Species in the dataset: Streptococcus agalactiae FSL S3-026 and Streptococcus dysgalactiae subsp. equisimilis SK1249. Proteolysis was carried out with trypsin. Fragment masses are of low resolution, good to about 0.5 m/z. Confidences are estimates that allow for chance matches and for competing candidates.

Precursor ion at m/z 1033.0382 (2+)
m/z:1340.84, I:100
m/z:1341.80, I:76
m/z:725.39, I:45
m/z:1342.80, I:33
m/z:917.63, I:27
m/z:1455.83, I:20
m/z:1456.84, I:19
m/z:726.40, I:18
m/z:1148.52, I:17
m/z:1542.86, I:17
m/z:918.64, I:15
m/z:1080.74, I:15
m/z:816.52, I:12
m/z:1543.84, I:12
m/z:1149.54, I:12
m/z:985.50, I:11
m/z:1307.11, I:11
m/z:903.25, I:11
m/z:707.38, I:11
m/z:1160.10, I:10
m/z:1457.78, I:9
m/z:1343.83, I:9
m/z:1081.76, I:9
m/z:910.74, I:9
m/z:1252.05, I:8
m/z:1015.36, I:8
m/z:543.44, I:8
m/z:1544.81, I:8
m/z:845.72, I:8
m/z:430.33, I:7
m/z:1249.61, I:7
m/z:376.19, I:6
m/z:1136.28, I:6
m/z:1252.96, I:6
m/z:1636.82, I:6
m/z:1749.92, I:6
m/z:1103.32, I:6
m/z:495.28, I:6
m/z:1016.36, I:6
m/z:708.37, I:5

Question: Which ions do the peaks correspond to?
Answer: 430.33: y4, 543.44: y5, 816.52: y8, 917.63: y9, 1080.74: y10, 1340.84: y12, 1455.83: y13, 1542.86: y14, 845.72: y15^2+, 903.25: y16^2+, 376.19: b3, 725.39: b6, 985.50: b8, 1148.52: b9, 1249.61: b10, 707.38: b6-18, 495.28: a4, 726.40: b6 isotope, 918.64: y9 isotope, 1081.76: y10 isotope, 1149.54: b9 isotope, 1341.80: y12 isotope, 1456.84: y13 isotope, 1543.84: y14 isotope

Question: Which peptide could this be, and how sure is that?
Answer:
1. IFDFSDPYYTSSVILAVK (0.99)

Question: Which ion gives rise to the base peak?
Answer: The signal at m/z 1340.84 corresponds to y12, namely the last 12 residues (PYYTSSVILAVK), charge 1+.